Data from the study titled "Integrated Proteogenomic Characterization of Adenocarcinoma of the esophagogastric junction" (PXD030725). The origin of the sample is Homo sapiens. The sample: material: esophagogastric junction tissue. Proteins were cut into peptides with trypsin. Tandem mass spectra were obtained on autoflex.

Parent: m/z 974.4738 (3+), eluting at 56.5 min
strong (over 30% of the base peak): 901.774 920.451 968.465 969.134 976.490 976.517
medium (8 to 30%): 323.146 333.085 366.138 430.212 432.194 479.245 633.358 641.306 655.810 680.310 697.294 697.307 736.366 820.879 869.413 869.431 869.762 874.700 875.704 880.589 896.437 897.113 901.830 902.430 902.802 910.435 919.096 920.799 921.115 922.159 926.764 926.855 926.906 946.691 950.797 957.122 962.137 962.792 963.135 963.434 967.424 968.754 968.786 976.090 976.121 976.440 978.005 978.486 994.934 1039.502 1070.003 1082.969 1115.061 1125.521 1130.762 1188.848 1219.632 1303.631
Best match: W(diox)VGGQHPC(cam)FIIAEIGQNHQGDLDVAK
Confidence: 35%
Could also be: none found
Precursor neutral mass: 2920.400 Da
Ions assigned: 968.465 [parent-H2O^3+], 641.306 [y12^2+], 968.786 [parent-NH3^3+], 655.810 [b11-NH3^2+], 697.307 [b6], 432.194 [b4]